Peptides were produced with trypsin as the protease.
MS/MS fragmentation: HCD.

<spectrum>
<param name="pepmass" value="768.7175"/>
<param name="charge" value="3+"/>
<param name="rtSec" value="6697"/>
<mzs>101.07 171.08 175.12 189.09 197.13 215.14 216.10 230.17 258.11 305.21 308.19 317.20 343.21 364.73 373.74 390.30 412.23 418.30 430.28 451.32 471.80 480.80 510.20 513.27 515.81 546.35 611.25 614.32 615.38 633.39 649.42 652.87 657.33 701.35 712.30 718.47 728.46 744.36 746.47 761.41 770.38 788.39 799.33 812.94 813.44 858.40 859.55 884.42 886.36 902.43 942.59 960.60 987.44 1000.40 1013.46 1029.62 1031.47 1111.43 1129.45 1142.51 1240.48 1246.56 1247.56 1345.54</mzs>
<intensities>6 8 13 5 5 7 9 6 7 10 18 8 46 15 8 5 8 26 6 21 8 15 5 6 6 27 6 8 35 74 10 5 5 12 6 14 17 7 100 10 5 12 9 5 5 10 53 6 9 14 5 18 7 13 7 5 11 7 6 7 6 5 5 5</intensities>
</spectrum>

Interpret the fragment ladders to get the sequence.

The precursor ion (m/z 768.7175, charge 3+) has a neutral mass of 2303.131 Da.

The y series is read from the C-terminus and starts from water plus a proton (19.018):
y1 175.12: +156.10 = R
y3 343.21: +168.09 = a gap that could be A + P
y4 510.20: +166.99 = S(+79.97)
y5 611.25: +101.05 = T
y6 712.30: +101.05 = T
y7 799.33: +87.03 = S
y8 886.36: +87.03 = S
y9 1000.40: +114.04 = N
y10 1129.45: +129.05 = E
Interval from the last y ion to the full peptide (MH+): 1174.69 = a gap that this step does not resolve

b-ion ladder, read starting at the N-terminus, from a single proton (1.007):
b1 418.30: +417.29 = L/I with the terminal +304.21
b2 546.35: +128.05 = Q
b3 633.39: +87.04 = S
b4 746.47: +113.08 = L/I
b5 859.55: +113.08 = L/I
b6 960.60: +101.05 = T

Between the cleavages of b 960.60 and y 1129.45, by the precursor mass: 215.10 = a gap that could be N + T, or Q + S

From these steps alone: (+304.21)-LQSLLT(215.10 Da)ENSSTTS(+79.97)(168.09 Da)R. L stands for leucine or isoleucine, which have the same mass.

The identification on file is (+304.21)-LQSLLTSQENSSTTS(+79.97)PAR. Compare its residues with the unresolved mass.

The gap of 215.10 is SQ, calculated 215.091.
The gap of 168.09 is PA, calculated 168.090.
Calculated mass 2303.133 Da; observed 2303.131 Da.

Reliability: firm, 99%
Identified fragments: Imm-Q (101.07), internal TS-H2O (171.08), y1 (175.12), internal TS (189.09), internal LT-H2O (197.13), internal LT (215.14), internal QS (216.10), internal QE (258.11), intact tag (305.21), y3 (343.21), a1 (390.30), y4-H3PO4 (412.23), b1 (418.30), y4 (510.20), y5-H3PO4 (513.27), b2 (546.35), y5 (611.25), y6-H3PO4 (614.32), b3-H2O (615.38), b3 (633.39), y7-H3PO4 (701.35), y6 (712.30), a4 (718.47), b4-H2O (728.46), b4 (746.47), y8-H3PO4 (788.39), y7 (799.33), b5 (859.55), y8 (886.36), y9-H3PO4 (902.43), b6-H2O (942.59), b6 (960.60), y9 (1000.40), b7-H2O (1029.62), y10-H3PO4 (1031.47), y10-H2O (1111.43), y10 (1129.45), y11-NH3 (1240.48), y12-H3PO4 (1246.56), y12-H3PO4+i (1247.56)